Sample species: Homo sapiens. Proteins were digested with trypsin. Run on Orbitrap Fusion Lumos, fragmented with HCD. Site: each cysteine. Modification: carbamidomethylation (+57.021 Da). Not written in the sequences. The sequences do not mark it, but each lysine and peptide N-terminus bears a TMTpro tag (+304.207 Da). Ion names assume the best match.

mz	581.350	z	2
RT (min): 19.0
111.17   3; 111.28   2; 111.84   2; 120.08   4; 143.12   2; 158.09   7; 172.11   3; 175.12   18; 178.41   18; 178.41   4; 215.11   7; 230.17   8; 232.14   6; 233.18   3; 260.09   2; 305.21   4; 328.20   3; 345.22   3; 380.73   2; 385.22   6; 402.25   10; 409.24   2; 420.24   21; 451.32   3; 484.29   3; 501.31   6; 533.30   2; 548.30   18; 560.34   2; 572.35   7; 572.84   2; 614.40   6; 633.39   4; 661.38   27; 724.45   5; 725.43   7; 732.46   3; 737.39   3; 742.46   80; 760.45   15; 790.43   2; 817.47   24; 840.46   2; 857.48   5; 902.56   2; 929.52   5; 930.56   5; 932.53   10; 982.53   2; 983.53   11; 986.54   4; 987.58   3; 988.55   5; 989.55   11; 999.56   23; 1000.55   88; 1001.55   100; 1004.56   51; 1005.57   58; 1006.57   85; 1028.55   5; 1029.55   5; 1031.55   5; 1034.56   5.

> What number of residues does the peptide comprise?
A total of 8 residues.

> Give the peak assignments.
175.12 y1 +R; 232.14 y2 +G; 345.22 y3 +L; 402.25 y4 +G; 501.31 y5 +V; 614.40 y6 +L; 742.46 y7 +Q; 420.24 b1 +D; 548.30 b2 +Q; 661.38 b3 +L; 760.45 b4 +V; 817.47 b5 +G; 930.56 b6 +L; 987.58 b7 +G; 158.09 y1-NH3; 215.11 y2-NH3; 328.20 y3-NH3; 385.22 y4-NH3; 484.29 y5-NH3; 725.43 y7-NH3; 633.39 a3; 732.46 a4; 902.56 a6; 572.35 parent-H2O++; 572.84 parent-NH3++; 305.21 tag ion

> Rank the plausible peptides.
1. DQLVGLGR | 0.99